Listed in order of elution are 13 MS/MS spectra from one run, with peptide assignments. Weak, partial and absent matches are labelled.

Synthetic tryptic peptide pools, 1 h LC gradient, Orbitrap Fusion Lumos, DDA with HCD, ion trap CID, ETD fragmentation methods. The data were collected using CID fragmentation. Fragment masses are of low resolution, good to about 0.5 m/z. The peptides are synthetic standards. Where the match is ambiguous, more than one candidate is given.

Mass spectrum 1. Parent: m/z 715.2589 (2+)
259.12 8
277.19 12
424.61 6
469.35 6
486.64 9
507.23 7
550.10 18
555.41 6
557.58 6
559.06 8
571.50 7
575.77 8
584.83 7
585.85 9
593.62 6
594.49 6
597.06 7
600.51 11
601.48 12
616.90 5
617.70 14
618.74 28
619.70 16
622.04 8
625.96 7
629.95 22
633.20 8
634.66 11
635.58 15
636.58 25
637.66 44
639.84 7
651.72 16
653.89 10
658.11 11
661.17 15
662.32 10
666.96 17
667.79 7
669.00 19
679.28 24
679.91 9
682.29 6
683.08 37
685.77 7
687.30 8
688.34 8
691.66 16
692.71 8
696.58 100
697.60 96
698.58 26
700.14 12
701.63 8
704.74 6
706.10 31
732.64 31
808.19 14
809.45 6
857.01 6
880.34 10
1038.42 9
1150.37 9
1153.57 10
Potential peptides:
1) M(ox)EDDDEEM(ox)QQK (90%)
Mass error: +0.8 ppm; Order not shown by the fragments: M1-E2, M8-K11
Peaks accounted for:
m/z 706.10: precursor-H2O(2+)
m/z 679.28: y5
m/z 550.10: y4
m/z 661.17: y5-H2O
m/z 808.19: y6
m/z 277.19: b2
m/z 880.34: b7
m/z 1153.57: y9
m/z 1038.42: y8
m/z 622.04: b5
m/z 259.12: b2-H2O
m/z 507.23: b4

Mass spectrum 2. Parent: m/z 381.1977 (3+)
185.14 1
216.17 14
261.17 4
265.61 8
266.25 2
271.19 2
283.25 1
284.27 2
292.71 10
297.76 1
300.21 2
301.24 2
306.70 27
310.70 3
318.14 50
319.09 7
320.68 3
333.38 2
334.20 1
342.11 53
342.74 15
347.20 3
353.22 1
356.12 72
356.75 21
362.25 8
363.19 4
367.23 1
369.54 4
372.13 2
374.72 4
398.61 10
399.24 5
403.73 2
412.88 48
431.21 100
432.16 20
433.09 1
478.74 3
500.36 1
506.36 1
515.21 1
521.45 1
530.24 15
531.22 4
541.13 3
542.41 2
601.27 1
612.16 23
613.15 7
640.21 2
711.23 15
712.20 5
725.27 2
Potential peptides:
1) AAHTC(cam)AVLGNK (99%)
Mass error: +0.3 ppm; Order not shown by the fragments: A1-C5, N10-K11
Peaks accounted for:
m/z 431.21: y4
m/z 356.12: b7(2+)
m/z 318.14: y3
m/z 412.88: b8(2+)
m/z 306.70: b6(2+)
m/z 612.16: b6
m/z 432.16: y4 iso1
m/z 711.23: b7
m/z 530.24: y5
m/z 216.17: y4(2+)
m/z 265.61: y5(2+)
m/z 613.15: b6 iso1
m/z 712.20: b7 iso1
m/z 531.22: y5 iso1
m/z 261.17: y2
m/z 541.13: b5

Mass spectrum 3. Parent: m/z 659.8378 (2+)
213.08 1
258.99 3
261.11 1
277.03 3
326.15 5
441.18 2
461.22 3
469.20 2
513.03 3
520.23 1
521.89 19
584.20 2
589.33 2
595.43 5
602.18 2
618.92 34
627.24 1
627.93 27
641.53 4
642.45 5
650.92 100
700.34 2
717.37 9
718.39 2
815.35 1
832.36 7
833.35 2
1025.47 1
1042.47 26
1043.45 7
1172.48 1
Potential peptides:
1) EM(ox)PIDQKSLNK (99%)
Mass error: +0.9 ppm; Order not shown by the fragments: P3-I4, Q6-K7, S8-L9, N10-K11
Peaks accounted for:
m/z 650.92: precursor-H2O(2+)
m/z 1042.47: y9
m/z 521.89: y9(2+)
m/z 717.37: y6
m/z 1043.45: y9 iso1
m/z 832.36: y7
m/z 595.43: y10(2+)
m/z 277.03: b2
m/z 461.22: y4
m/z 258.99: b2-H2O
m/z 584.20: b5-H2O
m/z 718.39: y6 iso1
m/z 833.35: y7 iso1
m/z 469.20: b4-H2O
m/z 602.18: b5
m/z 261.11: y2

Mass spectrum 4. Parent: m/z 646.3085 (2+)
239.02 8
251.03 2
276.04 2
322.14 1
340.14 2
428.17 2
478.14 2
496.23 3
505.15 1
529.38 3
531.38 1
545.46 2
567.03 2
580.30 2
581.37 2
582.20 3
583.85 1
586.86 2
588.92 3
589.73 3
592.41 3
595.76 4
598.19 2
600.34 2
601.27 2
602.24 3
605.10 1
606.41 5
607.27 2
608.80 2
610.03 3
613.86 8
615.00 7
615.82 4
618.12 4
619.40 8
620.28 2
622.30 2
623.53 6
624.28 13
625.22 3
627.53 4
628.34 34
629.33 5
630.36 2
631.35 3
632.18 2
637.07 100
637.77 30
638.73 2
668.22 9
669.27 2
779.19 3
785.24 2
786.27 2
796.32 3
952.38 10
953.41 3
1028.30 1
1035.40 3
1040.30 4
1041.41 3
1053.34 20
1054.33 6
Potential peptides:
1) THTGVQPYTC(cam)K (99%)
Mass error: -0.2 ppm; Order not shown by the fragments: G4-V5, P7-K11
Peaks accounted for:
m/z 637.07: precursor-H2O(2+)
m/z 1053.34: y9
m/z 624.28: b6
m/z 952.38: y8
m/z 668.22: y5
m/z 239.02: b2
m/z 1054.33: y9 iso1
m/z 595.76: y10(2+)
m/z 953.41: y8 iso1
m/z 796.32: y6
m/z 625.22: b6 iso1
m/z 779.19: y6-NH3
m/z 1035.40: y9-H2O
m/z 496.23: b5
m/z 340.14: b3
m/z 669.27: y5 iso1
m/z 478.14: b5-H2O

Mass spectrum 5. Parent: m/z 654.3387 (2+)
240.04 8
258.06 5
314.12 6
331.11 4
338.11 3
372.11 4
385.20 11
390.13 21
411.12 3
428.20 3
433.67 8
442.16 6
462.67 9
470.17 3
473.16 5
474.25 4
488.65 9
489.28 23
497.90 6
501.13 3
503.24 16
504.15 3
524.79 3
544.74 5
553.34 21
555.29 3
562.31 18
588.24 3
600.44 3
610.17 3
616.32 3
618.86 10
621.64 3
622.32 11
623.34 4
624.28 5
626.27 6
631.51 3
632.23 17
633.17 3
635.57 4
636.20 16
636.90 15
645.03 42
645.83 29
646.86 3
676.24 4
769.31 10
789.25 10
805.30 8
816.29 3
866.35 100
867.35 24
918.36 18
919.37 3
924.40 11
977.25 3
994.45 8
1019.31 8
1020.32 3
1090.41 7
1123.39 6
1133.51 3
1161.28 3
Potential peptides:
1) ALEQPHEISQR (99%)
Mass error: -0.1 ppm; Order not shown by the fragments: S9-Q10
Peaks accounted for:
m/z 866.35: y7
m/z 645.03: precursor-H2O(2+)
m/z 867.35: y7 iso1
m/z 390.13: y3
m/z 553.34: y9-H2O(2+)
m/z 918.36: b8
m/z 562.31: y9(2+)
m/z 632.23: y5
m/z 503.24: y4
m/z 385.20: y6(2+)
m/z 618.86: y10(2+)
m/z 769.31: y6
m/z 488.65: y8-H2O(2+)
m/z 805.30: b7
m/z 433.67: y7(2+)
m/z 994.45: y8
m/z 314.12: b3
m/z 1123.39: y9
m/z 442.16: b4
m/z 676.24: b6
m/z 372.11: y3-H2O
m/z 919.37: b8 iso1
m/z 1133.51: b10
m/z 633.17: y5 iso1
m/z 504.15: y4 iso1

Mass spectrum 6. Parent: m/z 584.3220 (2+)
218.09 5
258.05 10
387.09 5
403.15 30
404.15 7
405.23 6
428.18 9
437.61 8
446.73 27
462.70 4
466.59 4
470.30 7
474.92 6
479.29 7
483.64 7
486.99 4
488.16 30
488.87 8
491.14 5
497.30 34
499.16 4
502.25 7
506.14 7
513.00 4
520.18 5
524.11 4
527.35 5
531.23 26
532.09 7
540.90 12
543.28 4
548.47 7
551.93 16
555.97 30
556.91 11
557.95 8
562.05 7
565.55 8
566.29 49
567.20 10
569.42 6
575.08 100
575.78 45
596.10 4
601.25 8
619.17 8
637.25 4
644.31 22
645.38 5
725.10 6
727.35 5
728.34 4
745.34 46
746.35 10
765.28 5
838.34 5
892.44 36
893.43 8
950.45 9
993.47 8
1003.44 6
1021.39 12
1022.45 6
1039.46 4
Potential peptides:
1) SSTFTLKGQAK (99%)
Mass error: -0.1 ppm; Order not shown by the fragments: G8-Q9
Peaks accounted for:
m/z 575.08: precursor-H2O(2+)
m/z 745.34: y7
m/z 892.44: y8
m/z 497.30: y9(2+)
m/z 403.15: y4
m/z 488.16: y9-H2O(2+)
m/z 446.73: y8(2+)
m/z 531.23: y5
m/z 644.31: y6
m/z 540.90: y10(2+)
m/z 1021.39: b10
m/z 258.05: b3-H2O
m/z 746.35: y7 iso1
m/z 950.45: b9
m/z 993.47: y9
m/z 619.17: b6-H2O
m/z 893.43: y8 iso1
m/z 532.09: y5 iso1
m/z 506.14: b5-H2O
m/z 404.15: y4 iso1
m/z 1022.45: b10 iso1
m/z 1003.44: b10-H2O
m/z 765.28: b7
m/z 727.35: y7-H2O
m/z 218.09: y2
m/z 645.38: y6 iso1
m/z 524.11: b5
m/z 637.25: b6

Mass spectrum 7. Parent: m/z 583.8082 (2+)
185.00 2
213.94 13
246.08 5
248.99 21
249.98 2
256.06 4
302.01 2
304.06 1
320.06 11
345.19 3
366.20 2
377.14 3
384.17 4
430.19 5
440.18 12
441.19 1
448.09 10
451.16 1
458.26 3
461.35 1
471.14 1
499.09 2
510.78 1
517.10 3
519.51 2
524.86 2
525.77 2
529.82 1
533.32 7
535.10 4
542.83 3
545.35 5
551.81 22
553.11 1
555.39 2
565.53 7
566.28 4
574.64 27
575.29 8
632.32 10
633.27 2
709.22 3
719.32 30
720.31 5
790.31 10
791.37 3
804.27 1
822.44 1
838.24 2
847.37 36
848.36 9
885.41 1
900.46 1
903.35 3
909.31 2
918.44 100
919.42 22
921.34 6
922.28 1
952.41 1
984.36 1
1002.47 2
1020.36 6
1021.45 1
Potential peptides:
1) TM(ox)AGASSSLVVK (99%)
Mass error: +0.5 ppm; Order not shown by the fragments: none
Peaks accounted for:
m/z 918.44: y10
m/z 847.37: y9
m/z 719.32: y7
m/z 574.64: precursor-H2O(2+)
m/z 919.42: y10 iso1
m/z 248.99: b2
m/z 440.18: y4-H2O
m/z 320.06: b3
m/z 790.31: y8
m/z 448.09: b5
m/z 632.32: y6
m/z 848.36: y9 iso1
m/z 533.32: y11(2+)
m/z 921.34: b10
m/z 1020.36: b11
m/z 430.19: b5-H2O
m/z 720.31: y7 iso1
m/z 246.08: y2
m/z 545.35: y5
m/z 535.10: b6
m/z 709.22: b8
m/z 517.10: b6-H2O
m/z 903.35: b10-H2O
m/z 458.26: y4
m/z 345.19: y3
m/z 377.14: b4
m/z 791.37: y8 iso1
m/z 1002.47: b11-H2O
m/z 302.01: b3-H2O
m/z 633.27: y6 iso1
m/z 922.28: b10 iso1
m/z 1021.45: b11 iso1

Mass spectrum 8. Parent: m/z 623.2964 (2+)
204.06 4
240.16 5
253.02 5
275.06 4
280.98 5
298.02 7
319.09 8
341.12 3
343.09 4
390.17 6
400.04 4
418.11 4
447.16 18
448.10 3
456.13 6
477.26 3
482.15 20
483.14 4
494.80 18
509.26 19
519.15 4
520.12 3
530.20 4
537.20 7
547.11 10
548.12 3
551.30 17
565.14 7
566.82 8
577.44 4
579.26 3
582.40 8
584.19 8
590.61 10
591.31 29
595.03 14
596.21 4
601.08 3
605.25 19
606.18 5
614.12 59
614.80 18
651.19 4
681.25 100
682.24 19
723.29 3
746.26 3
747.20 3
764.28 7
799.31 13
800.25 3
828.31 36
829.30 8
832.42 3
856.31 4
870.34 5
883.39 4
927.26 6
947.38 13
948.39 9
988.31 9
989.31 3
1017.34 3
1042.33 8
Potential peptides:
1) GSLC(cam)FPHGGTGR (99%)
Mass error: +5.0 ppm; Order not shown by the fragments: G9-R12
Peaks accounted for:
m/z 681.25: y7
m/z 614.12: precursor-H2O(2+)
m/z 828.31: y8
m/z 682.24: y7 iso1
m/z 447.16: y5
m/z 494.80: y9(2+)
m/z 551.30: y10(2+)
m/z 595.03: y11(2+)
m/z 799.31: b7
m/z 547.11: b5-H2O
m/z 988.31: y9
m/z 829.30: y8 iso1
m/z 584.19: y6
m/z 537.20: a5
m/z 565.14: b5
m/z 240.16: b3-H2O
m/z 856.31: b8
m/z 400.04: b4-H2O
m/z 418.11: b4
m/z 448.10: y5 iso1
m/z 800.25: b7 iso1
m/z 341.12: y7(2+)
m/z 989.31: y9 iso1

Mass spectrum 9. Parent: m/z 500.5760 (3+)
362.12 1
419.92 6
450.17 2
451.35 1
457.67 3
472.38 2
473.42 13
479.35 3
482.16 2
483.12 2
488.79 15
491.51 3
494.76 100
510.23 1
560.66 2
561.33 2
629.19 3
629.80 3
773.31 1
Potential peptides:
1) EIHTYM(ox)KMFQR (60%)
2) EIHTYMKM(ox)FQR (30%)
Peaks accounted for, taking the likeliest candidate:
m/z 494.76: precursor-H2O(3+)
m/z 457.67: y10(3+)
m/z 629.19: y9(2+)
m/z 560.66: y8(2+)

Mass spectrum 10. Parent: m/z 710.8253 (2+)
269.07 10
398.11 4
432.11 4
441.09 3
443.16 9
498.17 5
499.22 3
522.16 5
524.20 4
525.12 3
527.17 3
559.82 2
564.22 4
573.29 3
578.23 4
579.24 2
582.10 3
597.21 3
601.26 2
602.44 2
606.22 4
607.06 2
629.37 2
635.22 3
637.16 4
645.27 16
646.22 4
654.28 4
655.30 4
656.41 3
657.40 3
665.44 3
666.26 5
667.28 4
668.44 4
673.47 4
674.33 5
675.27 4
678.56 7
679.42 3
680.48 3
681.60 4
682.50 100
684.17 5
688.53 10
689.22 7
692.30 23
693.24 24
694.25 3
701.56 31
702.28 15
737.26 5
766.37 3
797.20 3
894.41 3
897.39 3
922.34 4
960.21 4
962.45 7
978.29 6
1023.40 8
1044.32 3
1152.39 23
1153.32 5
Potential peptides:
1) MHEEQELFTEK (99%)
Mass error: +1.4 ppm; Order not shown by the fragments: Q5-L7, T9-K11
Peaks accounted for:
m/z 701.56: precursor-H2O(2+)
m/z 1152.39: y9
m/z 645.27: y10(2+)
m/z 269.07: b2
m/z 1023.40: y8
m/z 1153.32: y9 iso1
m/z 524.20: y4
m/z 398.11: b3
m/z 1044.32: b8
m/z 894.41: y7
m/z 897.39: b7
m/z 527.17: b4

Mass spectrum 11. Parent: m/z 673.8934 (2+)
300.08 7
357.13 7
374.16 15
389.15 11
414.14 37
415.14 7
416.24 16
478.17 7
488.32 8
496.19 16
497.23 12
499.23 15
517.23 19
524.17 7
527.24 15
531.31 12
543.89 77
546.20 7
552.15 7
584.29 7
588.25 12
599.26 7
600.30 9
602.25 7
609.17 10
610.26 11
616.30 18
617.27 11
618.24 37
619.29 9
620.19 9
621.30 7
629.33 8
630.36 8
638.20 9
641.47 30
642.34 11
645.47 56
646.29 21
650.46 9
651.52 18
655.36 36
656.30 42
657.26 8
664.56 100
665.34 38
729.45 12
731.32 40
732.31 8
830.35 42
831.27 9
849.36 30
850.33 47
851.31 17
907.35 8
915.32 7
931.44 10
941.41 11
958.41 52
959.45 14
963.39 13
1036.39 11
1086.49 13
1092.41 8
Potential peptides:
1) FIKQVLSDLQR (99%)
Mass error: +0.3 ppm; Order not shown by the fragments: F1-I2, L9-R11
Peaks accounted for:
m/z 664.56: precursor-H2O(2+)
m/z 543.89: y9(2+)
m/z 958.41: y8
m/z 830.35: y7
m/z 731.32: y6
m/z 618.24: y5
m/z 517.23: b4
m/z 616.30: b5
m/z 416.24: y3
m/z 499.23: b4-H2O
m/z 959.45: y8 iso1
m/z 1086.49: y9
m/z 729.45: b6
m/z 531.31: y4
m/z 941.41: y8-NH3
m/z 389.15: b3
m/z 931.44: b8
m/z 831.27: y7 iso1
m/z 619.29: y5 iso1
m/z 600.30: y10(2+) or y5-H2O
m/z 732.31: y6 iso1
m/z 599.26: b5-NH3
m/z 357.13: y6-H2O(2+)

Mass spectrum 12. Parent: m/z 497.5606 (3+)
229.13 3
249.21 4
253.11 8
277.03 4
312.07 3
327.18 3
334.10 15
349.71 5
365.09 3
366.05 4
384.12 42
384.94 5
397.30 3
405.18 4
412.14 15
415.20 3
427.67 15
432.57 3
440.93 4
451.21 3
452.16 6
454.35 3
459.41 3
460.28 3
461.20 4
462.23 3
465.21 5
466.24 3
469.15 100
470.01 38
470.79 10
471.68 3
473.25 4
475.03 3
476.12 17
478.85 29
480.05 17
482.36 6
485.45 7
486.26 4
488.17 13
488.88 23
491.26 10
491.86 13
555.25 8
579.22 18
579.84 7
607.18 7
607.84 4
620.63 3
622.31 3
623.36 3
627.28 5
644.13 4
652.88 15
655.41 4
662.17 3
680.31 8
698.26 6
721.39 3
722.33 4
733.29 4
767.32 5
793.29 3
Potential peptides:
1) WM(ox)LQSMAEWHR (90%)
Mass error: +0.3 ppm; Order not shown by the fragments: L3-M6, E8-R11
Peaks accounted for:
m/z 579.22: y9(2+)
m/z 334.10: b2
m/z 652.88: y10(2+)
m/z 488.17: b8-H2O(2+)
m/z 491.86: precursor-H2O(3+)
m/z 680.31: y5-H2O
m/z 698.26: y5
m/z 627.28: y4
m/z 793.29: b6

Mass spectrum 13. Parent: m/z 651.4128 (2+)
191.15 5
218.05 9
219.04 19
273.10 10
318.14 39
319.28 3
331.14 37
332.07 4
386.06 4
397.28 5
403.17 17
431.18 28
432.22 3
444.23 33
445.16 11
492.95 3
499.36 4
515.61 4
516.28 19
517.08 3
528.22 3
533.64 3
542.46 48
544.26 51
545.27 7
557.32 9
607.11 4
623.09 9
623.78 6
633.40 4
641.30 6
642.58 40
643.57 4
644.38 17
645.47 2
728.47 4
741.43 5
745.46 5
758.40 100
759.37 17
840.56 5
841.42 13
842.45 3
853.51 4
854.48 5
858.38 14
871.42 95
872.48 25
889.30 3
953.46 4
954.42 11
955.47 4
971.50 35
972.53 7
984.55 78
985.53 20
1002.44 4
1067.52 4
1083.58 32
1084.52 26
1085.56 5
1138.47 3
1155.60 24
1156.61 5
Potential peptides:
1) FAVLLNSLILAK (99%)
Mass error: -0.6 ppm; Order not shown by the fragments: F1-A2
Peaks accounted for:
m/z 758.40: y7
m/z 871.42: y8
m/z 984.55: y9
m/z 544.26: b5
m/z 542.46: y10(2+)
m/z 642.58: precursor-H2O(2+)
m/z 318.14: b3
m/z 331.14: y3
m/z 971.50: b9
m/z 444.23: y4
m/z 1083.58: y10
m/z 431.18: b4
m/z 872.48: y8 iso1
m/z 1155.60: b11
m/z 985.53: y9 iso1
m/z 219.04: b2
m/z 516.28: a5
m/z 759.37: y7 iso1
m/z 403.17: a4
m/z 644.38: y6
m/z 858.38: b8
m/z 841.42: b8-NH3
m/z 954.42: b9-NH3
m/z 445.16: y4 iso1
m/z 218.05: y2
m/z 557.32: y5
m/z 972.53: b9 iso1
m/z 545.27: b5 iso1
m/z 641.30: b6-NH3
m/z 1156.61: b11 iso1
m/z 745.46: b7
m/z 191.15: a2
m/z 854.48: y8-NH3
m/z 741.43: y7-NH3
m/z 953.46: b9-H2O
m/z 853.51: y8-H2O
m/z 955.47: b9-NH3 iso1
m/z 1067.52: b10-NH3
m/z 842.45: b8-NH3 iso1
m/z 432.22: b4 iso1
m/z 645.47: y6 iso1